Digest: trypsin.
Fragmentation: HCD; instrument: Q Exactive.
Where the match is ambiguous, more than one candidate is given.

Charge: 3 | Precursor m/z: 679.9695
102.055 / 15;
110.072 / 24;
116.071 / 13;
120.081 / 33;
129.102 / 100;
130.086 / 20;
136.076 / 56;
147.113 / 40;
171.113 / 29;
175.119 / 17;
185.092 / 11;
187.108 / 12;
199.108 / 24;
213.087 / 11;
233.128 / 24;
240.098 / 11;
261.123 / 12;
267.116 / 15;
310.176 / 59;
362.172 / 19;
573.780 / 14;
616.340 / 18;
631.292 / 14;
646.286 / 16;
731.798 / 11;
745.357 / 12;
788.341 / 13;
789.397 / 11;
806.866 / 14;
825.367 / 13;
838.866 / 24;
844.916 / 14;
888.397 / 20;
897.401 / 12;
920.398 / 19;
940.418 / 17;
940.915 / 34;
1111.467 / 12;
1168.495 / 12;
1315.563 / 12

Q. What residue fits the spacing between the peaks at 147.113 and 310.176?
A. Between the peaks lies a gap of 163.063, matching tyrosine (Y), for which the residue mass is 163.063.

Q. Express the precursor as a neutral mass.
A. Computed: 2036.887 Da. Method: (m/z − 1.00728) × 3.

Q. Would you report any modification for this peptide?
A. Reportable modification: yes; oxidation on M6 and carbamidomethylation on C12.

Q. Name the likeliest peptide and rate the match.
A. TPYTIM[+15.9949]FGPDKC[+57.0215]GEDYK
Est. probability: 99%

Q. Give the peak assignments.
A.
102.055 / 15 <E immonium>;
110.072 / 24 <unassigned>;
116.071 / 13 <unassigned>;
120.081 / 33 <F immonium>;
129.102 / 100 <y1-H2O>;
130.086 / 20 <y1-NH3>;
136.076 / 56 <Y immonium>;
147.113 / 40 <y1>;
171.113 / 29 <a2>;
175.119 / 17 <unassigned>;
185.092 / 11 <PD-CO internal>;
187.108 / 12 <unassigned>;
199.108 / 24 <b2>;
213.087 / 11 <PD internal>;
233.128 / 24 <PY-CO internal>;
240.098 / 11 <unassigned>;
261.123 / 12 <PY internal>;
267.116 / 15 <unassigned>;
310.176 / 59 <y2>;
362.172 / 19 <b3>;
573.780 / 14 <unassigned>;
616.340 / 18 <unassigned>;
631.292 / 14 <unassigned>;
646.286 / 16 <y16^3>;
731.798 / 11 <y12^2>;
745.357 / 12 <unassigned>;
788.341 / 13 <y13^2>;
789.397 / 11 <unassigned>;
806.866 / 14 <y14-CH4SO^2>;
825.367 / 13 <unassigned>;
838.866 / 24 <y14^2>;
844.916 / 14 <unassigned>;
888.397 / 20 <y15-CH4SO^2>;
897.401 / 12 <unassigned>;
920.398 / 19 <y15^2>;
940.418 / 17 <unassigned>;
940.915 / 34 <unassigned>;
1111.467 / 12 <y9>;
1168.495 / 12 <y10>;
1315.563 / 12 <y11>